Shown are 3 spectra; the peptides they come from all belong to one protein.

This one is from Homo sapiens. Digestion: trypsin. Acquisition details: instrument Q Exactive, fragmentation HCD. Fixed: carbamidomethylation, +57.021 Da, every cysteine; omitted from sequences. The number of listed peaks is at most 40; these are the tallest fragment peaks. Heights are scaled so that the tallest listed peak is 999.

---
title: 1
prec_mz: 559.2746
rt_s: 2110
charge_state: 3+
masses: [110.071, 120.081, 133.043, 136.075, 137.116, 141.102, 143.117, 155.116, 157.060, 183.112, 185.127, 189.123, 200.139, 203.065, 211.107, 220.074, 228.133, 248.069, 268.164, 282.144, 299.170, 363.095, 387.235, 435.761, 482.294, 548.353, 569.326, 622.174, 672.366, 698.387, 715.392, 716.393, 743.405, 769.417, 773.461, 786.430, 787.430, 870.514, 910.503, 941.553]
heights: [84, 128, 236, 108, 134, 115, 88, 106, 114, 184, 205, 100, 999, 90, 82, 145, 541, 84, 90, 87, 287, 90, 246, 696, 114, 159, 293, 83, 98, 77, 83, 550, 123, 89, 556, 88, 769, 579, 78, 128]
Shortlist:
1) CSDSDGLAPPQHLIR(+10.01) (very high)
Marked peaks: Imm-H at 110.071 | a1 at 133.043 | y1 at 185.127 | a2 at 220.074 | b2 at 248.069 | b3 at 363.095 | y6++ at 387.235 | y7++ at 435.761 | y4 at 548.353 | b6 at 622.174 | y6 at 773.461 | y7 at 870.514 | y8 at 941.553

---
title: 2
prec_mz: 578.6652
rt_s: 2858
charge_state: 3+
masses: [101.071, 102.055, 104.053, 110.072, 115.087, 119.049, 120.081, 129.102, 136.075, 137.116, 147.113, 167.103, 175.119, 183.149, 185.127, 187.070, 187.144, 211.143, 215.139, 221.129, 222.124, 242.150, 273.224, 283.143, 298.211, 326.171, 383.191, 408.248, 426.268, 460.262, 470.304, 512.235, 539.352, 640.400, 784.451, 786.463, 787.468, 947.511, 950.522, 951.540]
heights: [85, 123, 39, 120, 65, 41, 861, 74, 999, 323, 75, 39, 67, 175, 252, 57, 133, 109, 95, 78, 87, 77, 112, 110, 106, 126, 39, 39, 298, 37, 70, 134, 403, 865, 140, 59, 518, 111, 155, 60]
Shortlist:
1) K(+8.01)K(+8.01)PLDGEYFTLQIR(+10.01) (very high)
Marked peaks: Imm-Q at 101.071 | Imm-E at 102.055 | Imm-F at 120.081 | Imm-Y at 136.075 | b2++ at 137.116 | internal PL-CO at 183.149 | y1 at 185.127 | internal GE at 187.070 | internal TL-CO at 187.144 | internal PL at 211.143 | internal TL at 215.139 | internal LQ at 242.150 | b2 at 273.224 | y2 at 298.211 | internal PLD at 326.171 | internal PLDG at 383.191 | y3 at 426.268 | internal PLDGE at 512.235 | y4 at 539.352 | y5 at 640.400 | b7 at 784.451 | y6 at 787.468 | b8 at 947.511 | y7 at 950.522

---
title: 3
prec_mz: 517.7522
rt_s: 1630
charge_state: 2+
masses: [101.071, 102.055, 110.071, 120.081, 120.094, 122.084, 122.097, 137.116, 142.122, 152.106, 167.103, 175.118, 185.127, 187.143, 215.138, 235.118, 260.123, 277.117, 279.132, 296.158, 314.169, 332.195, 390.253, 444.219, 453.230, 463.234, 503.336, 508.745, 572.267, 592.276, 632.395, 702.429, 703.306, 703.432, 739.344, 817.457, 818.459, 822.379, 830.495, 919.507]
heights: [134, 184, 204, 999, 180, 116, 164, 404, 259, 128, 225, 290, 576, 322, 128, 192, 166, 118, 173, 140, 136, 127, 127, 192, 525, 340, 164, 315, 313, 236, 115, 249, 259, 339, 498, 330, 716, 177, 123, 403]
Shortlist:
1) ER(+10.01)FEMFR(+10.01) (very high)
Marked peaks: a1 at 102.055 | Imm-F at 120.081 | y1 at 185.127 | internal FE at 277.117 | b2-NH3 at 279.132 | b2 at 296.158 | y2 at 332.195 | y6++ at 453.230 | y3 at 463.234 | prec-H2O++ at 508.745 | b4 at 572.267 | y4 at 592.276 | b5 at 703.306 | y5 at 739.344

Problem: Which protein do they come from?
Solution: Cellular tumor antigen p53 (TP53, P04637).

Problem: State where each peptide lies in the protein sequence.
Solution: CSDSDGLAPPQHLIR (182-196), KKPLDGEYFTLQIR (320-333), ERFEMFR (336-342).

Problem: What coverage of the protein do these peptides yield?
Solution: The peptides include 36 of the 393 residues of the protein (9%).